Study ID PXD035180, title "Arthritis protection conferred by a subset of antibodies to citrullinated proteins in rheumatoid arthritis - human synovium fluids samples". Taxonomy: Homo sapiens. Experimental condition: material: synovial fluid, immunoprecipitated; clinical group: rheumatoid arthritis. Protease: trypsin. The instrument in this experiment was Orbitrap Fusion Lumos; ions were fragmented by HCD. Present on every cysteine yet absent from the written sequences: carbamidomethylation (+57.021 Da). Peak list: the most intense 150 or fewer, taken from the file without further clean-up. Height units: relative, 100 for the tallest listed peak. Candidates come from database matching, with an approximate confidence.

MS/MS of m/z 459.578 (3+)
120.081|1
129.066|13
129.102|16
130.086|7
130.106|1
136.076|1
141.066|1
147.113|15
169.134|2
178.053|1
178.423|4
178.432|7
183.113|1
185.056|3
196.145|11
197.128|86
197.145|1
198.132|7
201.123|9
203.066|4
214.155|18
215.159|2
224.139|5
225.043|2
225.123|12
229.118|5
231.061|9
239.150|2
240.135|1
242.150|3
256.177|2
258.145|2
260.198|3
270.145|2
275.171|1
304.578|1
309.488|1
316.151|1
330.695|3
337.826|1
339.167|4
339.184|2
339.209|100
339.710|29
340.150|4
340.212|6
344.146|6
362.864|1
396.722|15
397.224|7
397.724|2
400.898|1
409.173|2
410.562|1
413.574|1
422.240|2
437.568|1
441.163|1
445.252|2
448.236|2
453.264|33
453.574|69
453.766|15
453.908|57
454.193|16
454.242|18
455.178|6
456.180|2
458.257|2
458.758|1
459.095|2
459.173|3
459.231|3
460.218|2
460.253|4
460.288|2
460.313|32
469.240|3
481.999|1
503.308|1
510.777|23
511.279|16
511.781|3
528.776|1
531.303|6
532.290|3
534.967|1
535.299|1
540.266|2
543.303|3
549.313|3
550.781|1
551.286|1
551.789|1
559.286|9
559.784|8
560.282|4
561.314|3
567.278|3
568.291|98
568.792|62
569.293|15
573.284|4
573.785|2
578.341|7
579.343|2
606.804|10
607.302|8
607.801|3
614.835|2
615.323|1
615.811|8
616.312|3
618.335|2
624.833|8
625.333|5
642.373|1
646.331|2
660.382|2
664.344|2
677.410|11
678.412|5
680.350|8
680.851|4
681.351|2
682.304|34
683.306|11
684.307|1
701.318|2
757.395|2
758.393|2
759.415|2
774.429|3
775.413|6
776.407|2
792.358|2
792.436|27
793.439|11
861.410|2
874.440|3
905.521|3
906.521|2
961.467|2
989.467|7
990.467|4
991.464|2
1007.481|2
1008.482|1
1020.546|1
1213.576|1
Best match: QIDDIDVRFQK
Estimated confidence: secure
Modifications: none
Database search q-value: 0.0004
Protein's organism: Homo sapiens
Neutral mass: 1375.712 Da
Assigned peaks: 120.08 [immonium F], 129.10 [y1-H2O], 130.09 [y1-NH3], 130.11 [y1-H2O M+1], 147.11 [y1], 201.12 [ID-CO internal], 203.07 [DD-CO internal], 214.16 [a2], 215.16 [a2 M+1], 224.14 [b2-H2O], 225.12 [b2-NH3], 229.12 [ID internal], 231.06 [DD internal], 242.15 [b2], 256.18 [VR internal], 258.15 [y2-NH3], 275.17 [y2], 330.70 [y5-NH3++], 339.17 [b3-H2O], 339.21 [y5++], 339.71 [y5++ M+1], 340.15 [b3-NH3], 340.21 [y5++ M+2], 344.15 [IDD internal], 396.72 [y6++], 397.22 [y6++ M+1], 397.72 [y6++ M+2], 422.24 [y3], 453.26 [y7++], 453.57 [prec-H2O+++], 453.77 [y7++ M+1], 453.91 [prec-H2O+++ M+1], 454.19 [b4-H2O], 454.24 [prec-H2O+++ M+2], 455.18 [b4-NH3], 456.18 [b4-NH3 M+1], 459.17 [DDID internal], 469.24 [b8-H2O++], 510.78 [y8++], 511.28 [y8++ M+1], 511.78 [y8++ M+2], 531.30 [VRFQ internal], 559.29 [y9-H2O++], 559.78 [y9-H2O++ M+1], 560.28 [y9-H2O++ M+2], 561.31 [y4-NH3], 567.28 [b5-H2O], 568.29 [y9++], 568.79 [y9++ M+1], 569.29 [y9++ M+2], 578.34 [y4], 579.34 [y4 M+1], 606.80 [b10-H2O++], 607.30 [b10-H2O++ M+1], 607.80 [b10-H2O++ M+2], 615.81 [b10++], 616.31 [b10++ M+1], 624.83 [y10++], 625.33 [y10++ M+1], 660.38 [y5-NH3], 677.41 [y5], 678.41 [y5 M+1], 682.30 [b6-H2O], 683.31 [b6-H2O M+1], 684.31 [b6-H2O M+2], 774.43 [y6-H2O], 775.41 [y6-NH3], 792.44 [y6], 793.44 [y6 M+1], 905.52 [y7], 906.52 [y7 M+1], 1020.55 [y8], 1213.58 [b10-NH3]